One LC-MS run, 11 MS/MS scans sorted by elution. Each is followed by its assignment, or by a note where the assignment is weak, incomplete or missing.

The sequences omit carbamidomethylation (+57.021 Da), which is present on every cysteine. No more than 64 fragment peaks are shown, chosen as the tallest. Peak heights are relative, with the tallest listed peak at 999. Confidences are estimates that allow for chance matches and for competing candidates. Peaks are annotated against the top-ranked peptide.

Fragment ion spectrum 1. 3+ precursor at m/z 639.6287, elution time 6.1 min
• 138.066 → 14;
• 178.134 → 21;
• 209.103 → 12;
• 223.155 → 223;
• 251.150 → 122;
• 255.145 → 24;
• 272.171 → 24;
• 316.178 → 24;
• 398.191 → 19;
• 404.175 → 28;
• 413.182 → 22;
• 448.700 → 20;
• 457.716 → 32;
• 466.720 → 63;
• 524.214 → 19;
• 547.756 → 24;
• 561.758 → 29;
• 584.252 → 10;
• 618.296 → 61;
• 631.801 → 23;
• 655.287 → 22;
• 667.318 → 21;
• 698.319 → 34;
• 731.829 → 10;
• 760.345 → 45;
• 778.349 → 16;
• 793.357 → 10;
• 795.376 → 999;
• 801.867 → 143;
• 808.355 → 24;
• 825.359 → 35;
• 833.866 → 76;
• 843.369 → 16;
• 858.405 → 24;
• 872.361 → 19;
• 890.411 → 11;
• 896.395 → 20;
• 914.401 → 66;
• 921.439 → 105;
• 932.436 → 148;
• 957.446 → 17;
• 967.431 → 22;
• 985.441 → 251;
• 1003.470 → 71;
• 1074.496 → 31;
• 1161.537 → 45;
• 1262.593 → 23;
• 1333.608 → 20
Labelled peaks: 272.17 (y2 +PR), 698.32 (y7), 795.38 (y8 +P), 932.44 (y9 +H), 466.72 (y9++), 1003.47 (y10 +A), 1074.50 (y11 +A), 1161.54 (y12 +S), 1262.59 (y13 +T), 631.80 (y13++), 1333.61 (y14 +A), 667.32 (y14++), 731.83 (y15++ +E), 760.35 (y16++ +G), 833.87 (y17++ +M[+15.9949]), 890.41 (y18++ +I), 251.15 (b2 +HI), 398.19 (b3 +M[+15.9949]), 584.25 (b5 +GE), 655.29 (b6 +A), 843.37 (b8 +TS), 914.40 (b9 +A), 985.44 (b10 +A), 561.76 (b11++ +H), 255.15 (y2-NH3), 778.35 (y8-NH3), 457.72 (y9-H2O++), 801.87 (y17-CH4SO++), 858.41 (y18-CH4SO++), 825.36 (b8-H2O), 413.18 (b8-H2O++), 896.40 (b9-H2O), 448.70 (b9-H2O++), 921.44 (b10-CH4SO), 967.43 (b10-H2O), 223.16 (a2), 957.45 (a10), 618.30 (p-CH4SO+++), 209.10 (internal AH), 524.21 (internal PD[-18.0106]GSAN)
Leading candidate: HIM[+15.9949]GEATSAAHPD[-18.0106]GSANPR - 70%; or HIM[+15.9949]GEATSAAHPDGS[-18.0106]ANPR - 15%; or none of these - 15%
The fragments leave the site open.

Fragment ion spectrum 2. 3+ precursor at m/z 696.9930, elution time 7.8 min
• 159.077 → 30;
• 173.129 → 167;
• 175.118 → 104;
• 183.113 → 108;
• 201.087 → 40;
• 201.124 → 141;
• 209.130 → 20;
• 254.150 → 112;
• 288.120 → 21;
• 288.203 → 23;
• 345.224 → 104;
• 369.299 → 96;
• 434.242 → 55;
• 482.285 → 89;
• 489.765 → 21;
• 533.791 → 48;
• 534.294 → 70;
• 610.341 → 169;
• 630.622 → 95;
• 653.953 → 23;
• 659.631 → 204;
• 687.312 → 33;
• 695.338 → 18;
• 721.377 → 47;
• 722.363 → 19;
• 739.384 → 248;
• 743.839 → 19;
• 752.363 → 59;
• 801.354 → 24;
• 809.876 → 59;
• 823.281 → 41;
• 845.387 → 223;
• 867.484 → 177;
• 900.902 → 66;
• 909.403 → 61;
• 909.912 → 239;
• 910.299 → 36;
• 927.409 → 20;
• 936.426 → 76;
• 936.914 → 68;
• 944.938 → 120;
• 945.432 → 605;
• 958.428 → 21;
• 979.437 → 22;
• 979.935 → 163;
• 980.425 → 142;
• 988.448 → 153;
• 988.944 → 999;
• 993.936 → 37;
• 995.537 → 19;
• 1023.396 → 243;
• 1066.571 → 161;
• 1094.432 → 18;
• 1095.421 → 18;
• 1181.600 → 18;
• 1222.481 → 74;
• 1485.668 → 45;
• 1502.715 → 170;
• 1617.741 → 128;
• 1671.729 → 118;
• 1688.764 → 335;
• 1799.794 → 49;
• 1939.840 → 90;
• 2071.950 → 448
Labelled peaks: 175.12 (y1 +R), 288.20 (y2 +I), 345.22 (y3 +G), 482.29 (y4 +H), 610.34 (y5 +Q), 739.38 (y6 +E), 867.48 (y7 +K), 434.24 (y7++), 995.54 (y8 +Q), 1066.57 (y9 +A), 533.79 (y9++), 1181.60 (y10 +D), 1617.74 (y14), 1688.76 (y15 +A), 909.40 (y16++ +E), 944.94 (y17++ +A), 988.45 (y18++ +S), 201.12 (b2 +IS), 1023.40 (b10), 1094.43 (b11 +A), 1222.48 (b12 +Q), 721.38 (y6-H2O), 722.36 (y6-NH3), 489.77 (y8-NH3++), 1671.73 (y15-NH3), 1799.79 (y16-H2O), 900.90 (y16-NH3++), 936.43 (y17-NH3++), 979.44 (y18-H2O++), 979.94 (y18-NH3++), 183.11 (b2-H2O), 254.15 (b3-H2O), 173.13 (a2), 159.08 (internal SA), 201.09 (internal AE), 288.12 (internal SAE)
Leading candidate: ISAEADNNADAQKEQHGIR, carrying a sodium ion in place of a proton (+21.982 Da) at an undetermined site - 90%

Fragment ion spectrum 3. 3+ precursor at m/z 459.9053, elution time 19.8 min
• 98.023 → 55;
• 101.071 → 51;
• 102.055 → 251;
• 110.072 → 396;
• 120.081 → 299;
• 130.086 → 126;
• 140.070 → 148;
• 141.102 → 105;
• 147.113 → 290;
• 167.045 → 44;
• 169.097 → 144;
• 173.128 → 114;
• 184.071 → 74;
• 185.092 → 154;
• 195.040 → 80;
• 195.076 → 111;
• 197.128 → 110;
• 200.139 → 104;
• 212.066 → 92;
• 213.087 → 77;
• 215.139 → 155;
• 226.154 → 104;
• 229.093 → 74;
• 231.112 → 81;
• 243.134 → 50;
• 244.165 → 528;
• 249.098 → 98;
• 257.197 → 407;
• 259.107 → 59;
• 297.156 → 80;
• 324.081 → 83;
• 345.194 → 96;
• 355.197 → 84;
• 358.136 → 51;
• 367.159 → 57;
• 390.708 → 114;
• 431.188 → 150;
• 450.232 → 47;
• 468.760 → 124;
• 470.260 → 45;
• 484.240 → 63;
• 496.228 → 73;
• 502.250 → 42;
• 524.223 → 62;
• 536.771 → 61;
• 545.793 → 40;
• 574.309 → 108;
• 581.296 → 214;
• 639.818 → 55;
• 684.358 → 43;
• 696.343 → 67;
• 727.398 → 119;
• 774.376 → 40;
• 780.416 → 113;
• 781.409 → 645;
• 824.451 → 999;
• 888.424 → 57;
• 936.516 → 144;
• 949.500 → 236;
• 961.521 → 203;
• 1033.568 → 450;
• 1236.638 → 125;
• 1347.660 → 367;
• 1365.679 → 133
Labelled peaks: 147.11 (y1 +K), 936.52 (y8), 468.76 (y8++), 1033.57 (y9 +P), 545.79 (y10++ +G), 574.31 (y11++ +G), 130.09 (y1-NH3), 213.09 (b2-H2O), 102.06 (a1), 110.07 (Imm-H)
Leading candidate: ETGGPPEHDVVLK - 85%; or none of these - 15%

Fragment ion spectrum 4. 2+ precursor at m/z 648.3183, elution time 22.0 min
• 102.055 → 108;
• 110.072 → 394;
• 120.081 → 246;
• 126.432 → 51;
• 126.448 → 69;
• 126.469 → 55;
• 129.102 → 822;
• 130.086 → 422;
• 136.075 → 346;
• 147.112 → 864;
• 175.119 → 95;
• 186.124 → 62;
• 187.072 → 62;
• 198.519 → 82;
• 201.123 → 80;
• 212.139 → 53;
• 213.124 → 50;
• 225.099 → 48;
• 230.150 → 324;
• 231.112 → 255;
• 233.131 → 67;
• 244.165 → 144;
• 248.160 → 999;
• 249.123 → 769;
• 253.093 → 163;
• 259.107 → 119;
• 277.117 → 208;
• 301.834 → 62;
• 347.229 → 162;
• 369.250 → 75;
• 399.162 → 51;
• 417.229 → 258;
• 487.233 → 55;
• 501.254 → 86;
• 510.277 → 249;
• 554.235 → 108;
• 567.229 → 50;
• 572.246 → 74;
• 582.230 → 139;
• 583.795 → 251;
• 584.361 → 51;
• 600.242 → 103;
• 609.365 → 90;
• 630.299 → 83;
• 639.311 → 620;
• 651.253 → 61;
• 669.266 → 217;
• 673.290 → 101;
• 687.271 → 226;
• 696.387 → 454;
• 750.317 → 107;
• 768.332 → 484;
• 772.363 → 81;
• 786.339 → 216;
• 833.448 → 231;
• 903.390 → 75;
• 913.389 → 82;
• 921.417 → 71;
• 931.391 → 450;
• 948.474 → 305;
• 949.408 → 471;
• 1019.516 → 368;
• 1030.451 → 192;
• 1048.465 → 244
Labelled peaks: 147.11 (y1 +K), 248.16 (y2 +T), 347.23 (y3 +V), 609.37 (y5 +VY), 696.39 (y6 +S), 833.45 (y7 +H), 417.23 (y7++), 948.47 (y8 +D), 1019.52 (y9 +A), 583.80 (y10++ +F), 277.12 (b2 +EF), 600.24 (b5 +ADH), 687.27 (b6 +S), 786.34 (b7 +V), 949.41 (b8 +Y), 1048.47 (b9 +V), 129.10 (y1-H2O), 130.09 (y1-NH3), 230.15 (y2-H2O), 501.25 (y9-H2O++), 259.11 (b2-H2O), 582.23 (b5-H2O), 669.27 (b6-H2O), 768.33 (b7-H2O), 931.39 (b8-H2O), 1030.45 (b9-H2O), 102.06 (a1), 249.12 (a2), 572.25 (a5), 639.31 (p-H2O++), 187.07 (internal AD), 201.12 (internal VT), 225.10 (internal HS), 253.09 (internal DH), 110.07 (Imm-H), 120.08 (Imm-F), 136.08 (Imm-Y)
Leading candidate: EFADHSVYVTK - 99%

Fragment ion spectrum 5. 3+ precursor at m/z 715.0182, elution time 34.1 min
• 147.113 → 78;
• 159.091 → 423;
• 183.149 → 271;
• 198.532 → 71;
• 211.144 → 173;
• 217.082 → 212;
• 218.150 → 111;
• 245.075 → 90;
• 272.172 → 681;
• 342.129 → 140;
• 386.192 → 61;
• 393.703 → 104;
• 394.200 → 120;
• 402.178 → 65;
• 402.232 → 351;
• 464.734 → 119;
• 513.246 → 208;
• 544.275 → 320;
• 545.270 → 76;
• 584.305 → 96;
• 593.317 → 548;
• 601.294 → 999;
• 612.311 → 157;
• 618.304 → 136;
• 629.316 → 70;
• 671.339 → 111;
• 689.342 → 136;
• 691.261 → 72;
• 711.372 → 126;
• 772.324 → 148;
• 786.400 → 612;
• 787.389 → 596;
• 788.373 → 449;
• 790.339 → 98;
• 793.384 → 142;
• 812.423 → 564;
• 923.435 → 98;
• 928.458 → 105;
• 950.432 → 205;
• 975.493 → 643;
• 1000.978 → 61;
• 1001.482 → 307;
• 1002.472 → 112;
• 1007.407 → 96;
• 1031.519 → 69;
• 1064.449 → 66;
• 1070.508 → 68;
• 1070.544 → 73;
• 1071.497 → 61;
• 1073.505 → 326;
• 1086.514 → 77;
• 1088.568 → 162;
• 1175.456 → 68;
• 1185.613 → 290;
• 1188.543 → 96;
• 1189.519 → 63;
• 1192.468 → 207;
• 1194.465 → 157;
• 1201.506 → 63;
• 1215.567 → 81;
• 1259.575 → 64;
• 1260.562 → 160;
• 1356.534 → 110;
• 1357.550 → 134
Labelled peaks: 147.11 (y1 +K), 402.23 (y4 +GPT), 618.30 (y6 +TD), 689.34 (y7 +A), 786.40 (y8 +P), 393.70 (y8++), 1002.47 (y10 +SE), 1073.51 (y11 +A), 1188.54 (y12 +D), 1259.58 (y13 +A), 1000.98 (y20++), 386.19 (b8++), 1070.54 (b11 +LAD), 601.29 (y6-NH3), 671.34 (y7-H2O), 629.32 (internal PHGAIH[+15.9949])
Leading candidate: AAPHGAIH[+15.9949]LADASEPATDGPTK - 30%; or AAPH[+15.9949]GAIHLADASEPATDGPTK - 30%; or AAP[+15.9949]HGAIHLADASEPATDGPTK - 15%; or none of these - 25%
The fragments leave the site open.

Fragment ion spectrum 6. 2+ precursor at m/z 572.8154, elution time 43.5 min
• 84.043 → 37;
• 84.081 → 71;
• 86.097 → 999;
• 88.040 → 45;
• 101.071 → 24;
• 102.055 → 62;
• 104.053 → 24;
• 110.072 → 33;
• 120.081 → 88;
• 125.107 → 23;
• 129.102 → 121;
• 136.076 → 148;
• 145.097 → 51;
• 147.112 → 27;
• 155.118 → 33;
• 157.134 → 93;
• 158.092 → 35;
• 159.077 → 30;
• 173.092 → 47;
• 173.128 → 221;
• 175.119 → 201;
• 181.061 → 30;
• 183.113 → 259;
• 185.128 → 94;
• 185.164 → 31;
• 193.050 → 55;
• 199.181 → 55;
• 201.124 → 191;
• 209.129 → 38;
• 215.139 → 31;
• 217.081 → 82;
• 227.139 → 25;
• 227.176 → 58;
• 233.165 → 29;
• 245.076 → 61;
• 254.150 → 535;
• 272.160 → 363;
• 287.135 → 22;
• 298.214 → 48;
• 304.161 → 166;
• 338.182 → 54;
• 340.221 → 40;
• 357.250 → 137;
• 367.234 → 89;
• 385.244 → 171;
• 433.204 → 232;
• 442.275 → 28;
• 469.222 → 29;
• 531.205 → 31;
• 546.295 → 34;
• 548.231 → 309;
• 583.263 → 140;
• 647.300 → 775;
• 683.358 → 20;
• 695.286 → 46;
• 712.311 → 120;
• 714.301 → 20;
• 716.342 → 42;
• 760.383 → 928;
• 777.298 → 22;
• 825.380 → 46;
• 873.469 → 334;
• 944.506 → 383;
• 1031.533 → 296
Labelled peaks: 175.12 (y1 +R), 304.16 (y2 +E), 433.20 (y3 +E), 548.23 (y4 +D), 647.30 (y5 +V), 760.38 (y6 +L), 873.47 (y7 +L), 944.51 (y8 +A), 1031.53 (y9 +S), 201.12 (b2 +LS), 272.16 (b3 +A), 385.24 (b4 +L), 158.09 (y1-NH3), 287.14 (y2-NH3), 531.21 (y4-NH3), 183.11 (b2-H2O), 254.15 (b3-H2O), 367.23 (b4-H2O), 173.13 (a2), 357.25 (a4), 157.13 (internal AL-CO), 159.08 (internal SA), 185.13 (internal AL), 199.18 (internal LL-CO), 217.08 (internal DE-CO), 227.18 (internal LL), 245.08 (internal DE), 298.21 (internal ALL), 86.10 (Imm-L/I), 88.04 (Imm-D), 102.06 (Imm-E)
Leading candidate: LSALLVDEER - 99%

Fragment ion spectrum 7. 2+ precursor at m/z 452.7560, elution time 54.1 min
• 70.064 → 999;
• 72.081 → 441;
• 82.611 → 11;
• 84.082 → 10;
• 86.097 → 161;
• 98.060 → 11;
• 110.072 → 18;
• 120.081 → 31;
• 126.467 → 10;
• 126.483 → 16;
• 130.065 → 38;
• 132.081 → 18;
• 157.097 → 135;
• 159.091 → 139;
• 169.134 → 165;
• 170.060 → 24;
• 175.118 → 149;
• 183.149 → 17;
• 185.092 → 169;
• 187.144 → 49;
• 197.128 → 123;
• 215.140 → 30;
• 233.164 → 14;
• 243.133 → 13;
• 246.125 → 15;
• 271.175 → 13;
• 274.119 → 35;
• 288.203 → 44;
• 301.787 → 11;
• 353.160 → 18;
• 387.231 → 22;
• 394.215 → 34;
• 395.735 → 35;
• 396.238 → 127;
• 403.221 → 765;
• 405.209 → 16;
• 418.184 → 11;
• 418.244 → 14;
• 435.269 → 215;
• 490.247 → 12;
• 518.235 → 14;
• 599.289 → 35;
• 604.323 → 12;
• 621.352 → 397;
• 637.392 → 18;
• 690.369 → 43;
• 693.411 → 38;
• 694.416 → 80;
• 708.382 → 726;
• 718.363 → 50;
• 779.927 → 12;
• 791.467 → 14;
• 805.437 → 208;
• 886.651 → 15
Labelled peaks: 175.12 (y1 +R), 288.20 (y2 +I), 435.27 (y3 +F), 621.35 (y4 +W), 708.38 (y5 +S), 805.44 (y6 +P), 403.22 (y6++), 197.13 (b2 +VP), 271.18 (y2-NH3), 418.24 (y3-NH3), 604.32 (y4-NH3), 690.37 (y5-H2O), 394.22 (y6-H2O++), 599.29 (b5-H2O), 169.13 (a2), 157.10 (internal PS-CO), 185.09 (internal PS), 246.13 (internal SW-CO), 274.12 (internal SW), 518.24 (internal PSWF), 70.06 (Imm-P), 72.08 (Imm-V), 86.10 (Imm-L/I), 120.08 (Imm-F), 159.09 (Imm-W)
Leading candidate: VPSWFIR - 99%

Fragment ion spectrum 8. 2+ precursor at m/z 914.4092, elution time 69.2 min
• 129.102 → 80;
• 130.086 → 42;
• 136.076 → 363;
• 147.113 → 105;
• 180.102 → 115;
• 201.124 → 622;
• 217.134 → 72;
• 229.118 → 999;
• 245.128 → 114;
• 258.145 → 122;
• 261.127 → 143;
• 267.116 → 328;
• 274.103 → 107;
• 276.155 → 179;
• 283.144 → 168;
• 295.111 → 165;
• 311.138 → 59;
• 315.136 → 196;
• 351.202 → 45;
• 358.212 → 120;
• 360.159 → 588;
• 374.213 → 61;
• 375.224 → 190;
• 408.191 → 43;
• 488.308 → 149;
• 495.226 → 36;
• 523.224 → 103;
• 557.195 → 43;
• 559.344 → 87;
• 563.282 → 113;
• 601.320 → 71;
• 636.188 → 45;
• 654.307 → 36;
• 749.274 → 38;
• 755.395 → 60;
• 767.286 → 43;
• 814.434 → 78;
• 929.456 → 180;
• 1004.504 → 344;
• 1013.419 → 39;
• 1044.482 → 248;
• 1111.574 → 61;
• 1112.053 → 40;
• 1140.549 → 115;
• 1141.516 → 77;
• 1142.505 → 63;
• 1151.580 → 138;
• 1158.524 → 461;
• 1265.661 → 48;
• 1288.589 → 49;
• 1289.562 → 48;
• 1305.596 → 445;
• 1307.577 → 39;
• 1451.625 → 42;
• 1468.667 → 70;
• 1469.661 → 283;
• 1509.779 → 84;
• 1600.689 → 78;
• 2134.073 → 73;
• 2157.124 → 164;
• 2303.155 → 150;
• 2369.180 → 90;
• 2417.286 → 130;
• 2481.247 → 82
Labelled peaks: 147.11 (y1 +K), 276.16 (y2 +E), 375.22 (y3 +V), 488.31 (y4 +L), 559.34 (y5 +A), 814.43 (y8 +D[-18.0106]GT), 929.46 (y9 +D), 1044.48 (y10 +D), 1158.52 (y11 +N), 1305.60 (y12 +F), 1468.67 (y13 +Y), 229.12 (b2 +DI), 360.16 (b3 +M), 523.22 (b4 +Y), 129.10 (y1-H2O), 130.09 (y1-NH3), 258.15 (y2-H2O), 1451.63 (y13-NH3), 201.12 (a2), 495.23 (a4), 267.12 (internal MY-CO), 283.14 (internal YF-CO), 295.11 (internal MY), 311.14 (internal YF), 136.08 (Imm-Y)
Leading candidate: DIMYFNDDD[-18.0106]GTALVEK - 70%; or DIMYFNDDDGT[-18.0106]ALVEK - 10%; or DIMYFNDD[-18.0106]DGTALVEK - 5%
The fragments leave the site open.

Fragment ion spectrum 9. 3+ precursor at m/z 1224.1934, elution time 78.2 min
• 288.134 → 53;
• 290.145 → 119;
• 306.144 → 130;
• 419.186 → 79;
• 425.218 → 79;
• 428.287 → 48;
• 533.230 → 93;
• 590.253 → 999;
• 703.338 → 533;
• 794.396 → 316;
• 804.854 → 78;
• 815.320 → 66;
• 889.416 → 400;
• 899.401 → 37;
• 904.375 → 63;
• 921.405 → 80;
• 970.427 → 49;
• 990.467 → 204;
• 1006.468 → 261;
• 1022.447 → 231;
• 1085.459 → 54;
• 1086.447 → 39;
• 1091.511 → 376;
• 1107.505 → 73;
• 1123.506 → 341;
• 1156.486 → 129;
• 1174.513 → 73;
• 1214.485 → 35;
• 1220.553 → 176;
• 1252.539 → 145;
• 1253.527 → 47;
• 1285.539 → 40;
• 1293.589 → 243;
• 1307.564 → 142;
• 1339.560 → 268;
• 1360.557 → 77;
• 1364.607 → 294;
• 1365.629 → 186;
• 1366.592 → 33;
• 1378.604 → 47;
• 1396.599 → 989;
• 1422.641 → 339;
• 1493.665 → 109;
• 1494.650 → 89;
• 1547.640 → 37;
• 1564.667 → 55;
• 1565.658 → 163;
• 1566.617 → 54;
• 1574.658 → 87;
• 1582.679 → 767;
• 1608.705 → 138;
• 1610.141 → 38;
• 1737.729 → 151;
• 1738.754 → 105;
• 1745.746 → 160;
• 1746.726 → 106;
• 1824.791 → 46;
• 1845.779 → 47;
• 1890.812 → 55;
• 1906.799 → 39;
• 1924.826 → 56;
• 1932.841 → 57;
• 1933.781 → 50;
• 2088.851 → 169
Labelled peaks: 290.15 (y2 +DR), 419.19 (y3 +E), 533.23 (y4 +N), 590.25 (y5 +G), 703.34 (y6 +L), 921.41 (y7 +W[+31.9898]), 1022.45 (y8 +T), 1123.51 (y9 +T), 1252.54 (y10 +E), 1339.56 (y11 +S), 1396.60 (y12 +G), 1582.68 (y13 +W), 1745.75 (y14 +Y), 306.14 (b3 +TFG), 794.40 (b8), 1006.47 (b10 +PD), 1107.51 (b11 +T), 1293.59 (b12 +W), 1422.64 (b13 +E), 1493.67 (b14 +A), 1608.71 (b15 +D), 804.85 (b15++), 1737.73 (b16 +E), 1824.79 (b17 +S), 904.38 (y7-NH3), 1378.60 (y12-H2O), 1564.67 (y13-H2O), 1565.66 (y13-NH3), 288.13 (b3-H2O), 1366.59 (b25-H2O++)
Leading candidate: TFGFAGGRPDTWEADESTYWGSETTW[+31.9898]LGNEDR - 85%; or none of these - 15%

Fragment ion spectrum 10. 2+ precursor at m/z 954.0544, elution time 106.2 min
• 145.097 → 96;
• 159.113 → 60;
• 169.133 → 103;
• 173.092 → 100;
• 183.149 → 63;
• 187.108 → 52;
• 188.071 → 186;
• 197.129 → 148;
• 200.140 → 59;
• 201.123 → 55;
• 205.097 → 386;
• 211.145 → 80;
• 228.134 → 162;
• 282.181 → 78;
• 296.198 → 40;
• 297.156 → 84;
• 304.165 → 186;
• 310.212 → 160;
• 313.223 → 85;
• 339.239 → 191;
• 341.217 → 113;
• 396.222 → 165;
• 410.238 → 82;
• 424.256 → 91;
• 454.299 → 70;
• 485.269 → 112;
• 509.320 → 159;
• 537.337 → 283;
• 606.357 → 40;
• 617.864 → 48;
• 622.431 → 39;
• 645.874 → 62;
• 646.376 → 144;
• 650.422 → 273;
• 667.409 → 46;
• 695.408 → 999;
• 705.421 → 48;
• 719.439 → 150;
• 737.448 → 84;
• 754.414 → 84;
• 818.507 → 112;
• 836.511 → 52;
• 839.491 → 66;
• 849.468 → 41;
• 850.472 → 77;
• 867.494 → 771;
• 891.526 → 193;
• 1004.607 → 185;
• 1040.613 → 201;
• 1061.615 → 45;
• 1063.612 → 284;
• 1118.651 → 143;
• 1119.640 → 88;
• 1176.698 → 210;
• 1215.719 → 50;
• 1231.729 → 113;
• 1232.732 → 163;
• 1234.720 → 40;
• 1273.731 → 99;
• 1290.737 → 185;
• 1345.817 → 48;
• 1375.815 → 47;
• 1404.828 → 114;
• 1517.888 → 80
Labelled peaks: 205.10 (y1 +W), 304.17 (y2 +V), 1040.61 (y10), 173.09 (b2 +TA), 754.41 (b7), 867.49 (b8 +I), 1063.61 (b10 +PV), 1176.70 (b11 +L), 1290.74 (b13 +GG), 645.87 (b13++), 850.47 (b8-NH3), 1215.72 (b12-H2O), 145.10 (a2), 228.13 (internal LGG), 282.18 (internal APL), 310.21 (internal IPV), 339.24 (internal PLK), 341.22 (internal LGGL), 424.26 (internal NIPV), 485.27 (internal LKEN), 537.34 (internal PVLGGL), 695.41 (internal PLKENI)
Leading candidate: TAPLKENIPVLGGLLSVW - 90%

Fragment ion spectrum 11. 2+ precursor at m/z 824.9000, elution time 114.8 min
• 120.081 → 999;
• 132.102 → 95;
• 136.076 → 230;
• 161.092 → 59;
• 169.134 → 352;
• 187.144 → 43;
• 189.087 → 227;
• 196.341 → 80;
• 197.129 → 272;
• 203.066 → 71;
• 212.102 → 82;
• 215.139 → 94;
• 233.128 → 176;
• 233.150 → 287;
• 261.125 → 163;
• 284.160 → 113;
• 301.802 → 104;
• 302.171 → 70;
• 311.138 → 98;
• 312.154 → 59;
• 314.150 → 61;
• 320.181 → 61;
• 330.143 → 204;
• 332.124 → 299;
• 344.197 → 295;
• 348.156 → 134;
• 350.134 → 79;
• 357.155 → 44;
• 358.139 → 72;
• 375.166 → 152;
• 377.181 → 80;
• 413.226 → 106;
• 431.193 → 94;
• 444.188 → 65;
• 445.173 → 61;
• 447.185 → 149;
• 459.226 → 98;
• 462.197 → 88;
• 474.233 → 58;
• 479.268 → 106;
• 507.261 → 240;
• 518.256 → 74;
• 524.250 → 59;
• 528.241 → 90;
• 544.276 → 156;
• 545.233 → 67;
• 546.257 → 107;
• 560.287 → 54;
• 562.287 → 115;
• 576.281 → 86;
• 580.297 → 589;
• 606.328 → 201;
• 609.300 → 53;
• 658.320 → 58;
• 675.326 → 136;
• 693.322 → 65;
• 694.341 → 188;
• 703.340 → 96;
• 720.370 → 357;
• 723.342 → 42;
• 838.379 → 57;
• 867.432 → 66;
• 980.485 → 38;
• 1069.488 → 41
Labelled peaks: 132.10 (y1 +L), 233.15 (y2 +T), 320.18 (y3 +S), 580.30 (y5 +PY), 694.34 (y6 +N), 203.07 (b2 +DS), 350.13 (b3 +F), 447.19 (b4 +P), 546.26 (b5 +V), 693.32 (b6 +F), 1069.49 (b9 +YVN), 215.14 (y2-H2O), 302.17 (y3-H2O), 562.29 (y5-H2O), 332.12 (b3-H2O), 528.24 (b5-H2O), 838.38 (b7-H2O), 518.26 (a5), 161.09 (internal ST-CO), 169.13 (internal PV-CO), 189.09 (internal ST), 197.13 (internal PV), 212.10 (internal NP), 233.13 (internal PY-CO), 261.13 (internal PY), 311.14 (internal FY), 330.14 (internal PYS-H2O), 344.20 (internal FPV), 348.16 (internal PYS), 375.17 (internal NPY), 377.18 (internal YVN), 462.20 (internal NPYS), 474.23 (internal YVNP), 507.26 (internal PVFY), 524.25 (internal FYVN), 606.33 (internal PVFYV), 720.37 (internal PVFYVN), 120.08 (Imm-F), 136.08 (Imm-Y)
Leading candidate: DSFPVFYVNPYSTL - 99%

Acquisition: The sample was prepared from Sordaria macrospora. The enzyme used for digestion was trypsin.